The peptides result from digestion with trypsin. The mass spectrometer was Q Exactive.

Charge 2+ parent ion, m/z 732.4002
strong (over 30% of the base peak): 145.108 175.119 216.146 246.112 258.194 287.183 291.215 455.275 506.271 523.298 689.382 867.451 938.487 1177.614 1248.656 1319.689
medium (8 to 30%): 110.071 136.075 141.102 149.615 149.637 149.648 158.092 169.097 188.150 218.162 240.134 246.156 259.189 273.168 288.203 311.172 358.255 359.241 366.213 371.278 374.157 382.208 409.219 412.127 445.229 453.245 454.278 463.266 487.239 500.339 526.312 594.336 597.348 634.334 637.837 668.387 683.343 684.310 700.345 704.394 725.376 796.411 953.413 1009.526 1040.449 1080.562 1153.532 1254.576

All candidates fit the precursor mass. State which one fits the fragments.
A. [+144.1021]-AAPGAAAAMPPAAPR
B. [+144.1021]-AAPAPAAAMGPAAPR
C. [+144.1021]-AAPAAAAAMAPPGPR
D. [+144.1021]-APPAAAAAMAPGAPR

Which one? C, [+144.1021]-AAPAAAAAMAPPGPR. Matched ions (b and y): 6 for A, 8 for B, 17 for C and 3 for D.

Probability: 0.99
Fragment assignments: 175.119 (y1) | 523.298 (y5) | 594.336 (y6) | 725.376 (y7) | 796.411 (y8) | 867.451 (y9) | 938.487 (y10) | 1009.526 (y11) | 1080.562 (y12) | 1177.614 (y13) | 1248.656 (y14) | 216.146 (b1) | 287.183 (b2) | 455.275 (b4) | 526.312 (b5) | 597.348 (b6) | 668.387 (b7) | 158.092 (y1-17) | 409.219 (y4-17) | 506.271 (y5-17) | 188.150 (a1) | 259.189 (a2) | 141.102 (int AP-28) | 169.097 (int AP) | 240.134 (int APA) | 311.172 (int APAA) | 382.208 (int PAAAA) | 453.245 (int PAAAAA) | 145.108 (whole tag)